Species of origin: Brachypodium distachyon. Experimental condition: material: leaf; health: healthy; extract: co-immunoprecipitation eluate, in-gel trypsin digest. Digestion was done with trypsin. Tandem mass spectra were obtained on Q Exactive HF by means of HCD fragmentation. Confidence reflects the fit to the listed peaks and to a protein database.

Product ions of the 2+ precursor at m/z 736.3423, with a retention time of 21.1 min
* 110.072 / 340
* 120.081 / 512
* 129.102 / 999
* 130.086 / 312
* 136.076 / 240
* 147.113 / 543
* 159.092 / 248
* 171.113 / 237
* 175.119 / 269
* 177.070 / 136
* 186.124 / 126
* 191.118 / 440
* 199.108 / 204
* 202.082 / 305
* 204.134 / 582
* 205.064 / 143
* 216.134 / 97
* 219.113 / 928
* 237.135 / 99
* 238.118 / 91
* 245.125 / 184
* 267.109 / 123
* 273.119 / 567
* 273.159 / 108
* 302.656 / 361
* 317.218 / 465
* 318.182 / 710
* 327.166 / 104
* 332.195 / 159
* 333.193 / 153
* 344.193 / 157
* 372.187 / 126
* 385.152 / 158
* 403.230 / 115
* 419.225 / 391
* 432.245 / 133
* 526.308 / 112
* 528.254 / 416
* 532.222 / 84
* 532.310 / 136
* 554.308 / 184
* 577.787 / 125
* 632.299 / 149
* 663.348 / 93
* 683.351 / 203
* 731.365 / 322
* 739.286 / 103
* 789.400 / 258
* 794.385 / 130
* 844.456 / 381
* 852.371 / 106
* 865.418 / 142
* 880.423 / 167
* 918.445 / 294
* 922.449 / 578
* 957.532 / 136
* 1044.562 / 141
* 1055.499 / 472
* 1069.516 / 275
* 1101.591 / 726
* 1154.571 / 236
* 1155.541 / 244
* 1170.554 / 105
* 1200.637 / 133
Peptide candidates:
1. M(+15.99)GPTFGAMMISGQK (98%)
Elemental formula: C62H102N16O19S3 | Calculated mass: 1470.6669 Da | Precursor mass error: +2.1 ppm | Cleavages seen: 11 of 13 | Protein match: Thiamine thiazole synthase, chloroplastic (LOC100841709, I1GTU4) | Location: 296-309 | Neutral mass: 1470.670 Da | Stretches of unproven order: M1-G2, G12-Q13
Fragment assignments: 120.08 -> imm(F) | 129.10 -> y1-H2O+ | 130.09 -> y1-NH3+ | 147.11 -> y1+ | 177.07 -> a2+ | 205.06 -> b2+ | 238.12 -> b3-CH4SO+ | 273.12 -> SGQ internal | 332.20 -> y3+ | 385.15 -> b4-H2O+ | 419.23 -> y4+ | 532.22 -> b5-H2O+ | 532.31 -> y5+ | 663.35 -> y6+ | 794.39 -> y7+ | 865.42 -> y8+ | 922.45 -> y9+ | 1069.52 -> y10+ | 1170.55 -> y11+
Probable second peptide in the scan: AFVVHELEDDLGK (2+, m/z 736.38): 204.13 -> y2+ | 219.11 -> b2+ | 317.22 -> y3+ | 318.18 -> b3+ | 432.25 -> y4+ | 554.31 -> b5+ | 683.35 -> b6+ | 789.40 -> y7+ | 918.45 -> y8+ | 1055.50 -> y9+ | 1154.57 -> y10+